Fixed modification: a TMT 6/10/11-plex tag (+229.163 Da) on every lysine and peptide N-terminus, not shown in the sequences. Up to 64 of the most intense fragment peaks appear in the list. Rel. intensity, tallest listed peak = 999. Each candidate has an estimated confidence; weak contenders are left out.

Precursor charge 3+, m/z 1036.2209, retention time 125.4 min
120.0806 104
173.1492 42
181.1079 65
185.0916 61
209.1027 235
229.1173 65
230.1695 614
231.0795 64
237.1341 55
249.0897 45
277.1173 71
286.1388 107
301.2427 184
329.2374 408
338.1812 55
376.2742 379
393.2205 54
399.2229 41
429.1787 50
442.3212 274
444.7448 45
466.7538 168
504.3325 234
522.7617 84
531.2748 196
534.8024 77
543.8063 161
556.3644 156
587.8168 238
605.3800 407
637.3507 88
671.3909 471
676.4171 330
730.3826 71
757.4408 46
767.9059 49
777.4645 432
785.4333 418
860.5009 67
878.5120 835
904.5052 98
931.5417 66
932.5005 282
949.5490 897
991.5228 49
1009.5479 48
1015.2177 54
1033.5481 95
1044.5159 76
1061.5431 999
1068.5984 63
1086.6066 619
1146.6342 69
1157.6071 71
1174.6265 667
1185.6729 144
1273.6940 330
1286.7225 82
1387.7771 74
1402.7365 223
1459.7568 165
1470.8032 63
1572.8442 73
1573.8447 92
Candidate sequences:
#1 VINDNFEIVEGLM(+15.99)TTVHATTATQK (very high, 99%)
Modified residues: oxidation on M13
Formula: C130[13C]8H226N32[15N]2O44S
Monoisotopic mass: 3105.6422 Da
Precursor error: -0.4 ppm
Bonds covered: 23 of 23
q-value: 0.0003
Residues whose order the peaks leave open: none
Identified fragments: 1061.5431 is b7 | 949.5490 is y7 | 878.5120 is y6 | 1174.6265 is b8 | 1086.6066 is y8 | 230.1695 is intact tag | 671.3909 is b4 | 777.4645 is y5 | 785.4333 is b5 | 329.2374 is b1 | 605.3800 is y3 | 376.2742 is y1 | 1273.6940 is b9 | 676.4171 is y4 | 932.5005 is b6 | 442.3212 is b2 | 209.1027 is internal HA | 504.3325 is y2 | 1402.7365 is b10 | 301.2427 is a1 | 1459.7568 is b11 | 543.8063 is y8^2 | 556.3644 is b3 | 1185.6729 is y9 | 286.1388 is internal VEG | 120.0806 is immonium F | 904.5052 is a6 | 1033.5481 is a7 | 1573.8447 is b12+i | 1286.7225 is y10 | 534.8024 is y8-18^2 | 1044.5159 is b7-17 | 1387.7771 is y11 | 1572.8442 is b12 | 1157.6071 is b8-17 | 277.1173 is internal FE | 1146.6342 is a8 | 860.5009 is y6-18 | 931.5417 is y7-18 | 181.1079 is internal HA-28 | 229.1173 is internal VE | 231.0795 is internal M(+15.99)T-18 | 1470.8032 is y12-64 | 1068.5984 is y8-18 | 338.1812 is internal TVH | 237.1341 is internal VH | 767.9059 is y12^2 | 757.4408 is a5 | 249.0897 is internal M(+15.99)T | 399.2229 is internal IVEG

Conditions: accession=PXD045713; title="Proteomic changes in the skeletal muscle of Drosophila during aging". The sample is from Drosophila melanogaster. Experimental condition: run type: fraction series; strain: w1118; material: thorax (skeletal muscle), male; mixed conditions: age 1 week and 8 weeks; fraction: 3. The peptides result from digestion with trypsin. Spectra were acquired by HCD fragmentation; the instrument was Orbitrap Fusion.